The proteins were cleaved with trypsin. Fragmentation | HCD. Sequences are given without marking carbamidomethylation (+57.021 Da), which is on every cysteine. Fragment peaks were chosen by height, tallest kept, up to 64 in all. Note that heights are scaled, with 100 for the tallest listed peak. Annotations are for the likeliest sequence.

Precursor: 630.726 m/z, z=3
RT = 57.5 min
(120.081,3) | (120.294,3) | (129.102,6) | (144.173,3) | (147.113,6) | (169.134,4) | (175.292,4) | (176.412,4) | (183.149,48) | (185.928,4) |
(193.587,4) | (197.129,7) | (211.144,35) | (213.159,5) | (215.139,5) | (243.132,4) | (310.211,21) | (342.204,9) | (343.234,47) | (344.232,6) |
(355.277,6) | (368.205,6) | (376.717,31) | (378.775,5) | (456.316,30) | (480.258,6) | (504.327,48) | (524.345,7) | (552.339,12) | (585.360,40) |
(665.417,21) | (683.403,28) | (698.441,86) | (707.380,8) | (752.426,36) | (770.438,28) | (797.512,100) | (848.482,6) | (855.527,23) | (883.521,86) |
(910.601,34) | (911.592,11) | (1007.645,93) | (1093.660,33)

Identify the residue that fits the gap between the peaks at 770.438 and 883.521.
Observed 113.083, residue mass 113.084, matched to leucine or isoleucine (L/I).

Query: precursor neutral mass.
Using (m/z − 1.00728) × 3, the mass is 1889.156 Da.

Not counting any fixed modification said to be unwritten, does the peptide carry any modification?
Negative.

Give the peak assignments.
| m/z | ion |
|---|---|
| 129.102 | y1-H2O |
| 147.113 | y1 |
| 169.134 | b3-H2O++ |
| 183.149 | internal LP-CO |
| 197.129 | internal PV |
| 211.144 | internal LP |
| 213.159 | internal LV |
| 215.139 | internal LE-CO |
| 243.132 | internal LE |
| 310.211 | internal PLV |
| 342.204 | b6++ |
| 343.234 | y3 |
| 376.717 | b7-H2O++ |
| 456.316 | y4 |
| 504.327 | y9++ |
| 552.339 | internal PLVLE |
| 585.360 | y5 |
| 665.417 | internal PLVLEL |
| 683.403 | b6 |
| 698.441 | y6 |
| 752.426 | b7-H2O |
| 770.438 | b7 |
| 797.512 | y7 |
| 855.527 | a8 |
| 883.521 | b8 |
| 910.601 | y8 |
| 1007.645 | y9 |
| 1093.660 | b10 |

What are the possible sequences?
- KILDNVSLPLVLELPVK (firm)

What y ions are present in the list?
y1, y3, y4, y5, y6, y7, y8 and y9.

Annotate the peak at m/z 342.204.
At m/z 342.204 the ion is b6++, which denotes the first 6 residues (KILDNV), charge 2+.

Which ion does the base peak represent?
The ion y7 gives the peak at m/z 797.512; it corresponds to the last 7 residues (VLELPVK), charge 1+.